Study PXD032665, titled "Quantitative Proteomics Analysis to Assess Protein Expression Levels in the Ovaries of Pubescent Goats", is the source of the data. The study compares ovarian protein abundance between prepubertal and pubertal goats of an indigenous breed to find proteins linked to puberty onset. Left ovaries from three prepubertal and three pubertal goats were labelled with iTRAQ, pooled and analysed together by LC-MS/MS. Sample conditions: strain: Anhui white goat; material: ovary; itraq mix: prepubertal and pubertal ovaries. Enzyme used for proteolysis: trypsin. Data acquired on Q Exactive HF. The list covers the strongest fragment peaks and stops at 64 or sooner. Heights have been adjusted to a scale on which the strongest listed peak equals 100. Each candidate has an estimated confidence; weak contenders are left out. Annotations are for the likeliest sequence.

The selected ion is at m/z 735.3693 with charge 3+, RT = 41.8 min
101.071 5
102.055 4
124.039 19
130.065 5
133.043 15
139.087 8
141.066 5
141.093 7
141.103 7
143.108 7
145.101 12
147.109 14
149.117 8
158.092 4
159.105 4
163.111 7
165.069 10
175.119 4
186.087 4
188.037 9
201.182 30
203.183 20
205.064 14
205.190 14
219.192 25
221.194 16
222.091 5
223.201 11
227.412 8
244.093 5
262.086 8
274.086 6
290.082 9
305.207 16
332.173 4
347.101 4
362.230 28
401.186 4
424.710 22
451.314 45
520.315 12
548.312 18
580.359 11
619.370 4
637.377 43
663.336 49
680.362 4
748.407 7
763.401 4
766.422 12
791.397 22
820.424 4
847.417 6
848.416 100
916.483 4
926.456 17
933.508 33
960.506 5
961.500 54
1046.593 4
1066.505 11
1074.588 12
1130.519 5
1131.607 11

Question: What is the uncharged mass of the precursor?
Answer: From (m/z − 1.00728) × 3 we get 2203.086 Da.

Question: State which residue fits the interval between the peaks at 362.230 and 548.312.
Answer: Gap: 186.082 | Match: tryptophan (W) | Residue mass: 186.079

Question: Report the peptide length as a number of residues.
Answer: Its length is 14 residues.

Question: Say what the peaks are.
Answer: 451.31 = y_1 +K[iTRAQ8plex], 580.36 = y_2 +E, 637.38 = y_3 +G, 766.42 = y_4 +E, 926.46 = y_5 +C[Carbamidomethyl], 1130.52 = y_7 +GM[Oxidation], 362.23 = b_1 +[iTRAQ8plex]-G, 548.31 = b_2 +W, 663.34 = b_3 +D, 791.40 = b_4 +Q, 848.42 = b_5 +G, 961.50 = b_6 +L, 1074.59 = b_7 +L, 1131.61 = b_8 +G, 619.37 = y_3-H2O, 748.41 = y_4-H2O, 1066.51 = y_7-CH4SO, 520.32 = a_2, 763.40 = a_4, 820.42 = a_5, 933.51 = a_6, 1046.59 = a_7, 158.09 = internal-QG-CO, 186.09 = internal-QG, 205.06 = internal-GM[Oxidation], 244.09 = internal-DQ, 262.09 = internal-C[Carbamidomethyl]E-CO, 290.08 = internal-C[Carbamidomethyl]E, 347.10 = internal-C[Carbamidomethyl]EG, 101.07 = imm(Q), 102.06 = imm(E), 133.04 = imm(C(cam))

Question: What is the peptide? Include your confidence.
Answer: [iTRAQ8plex]-GWDQGLLGM[Oxidation]C[Carbamidomethyl]EGEK[iTRAQ8plex] [high]

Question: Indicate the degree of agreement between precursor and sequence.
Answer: The calculated m/z comes out at 735.3694, for an error of -0.1 ppm.

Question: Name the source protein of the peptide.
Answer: peptidylprolyl isomerase (A0A8C2PGB7), residues 108 to 121; number of other genes with the same peptide: 2.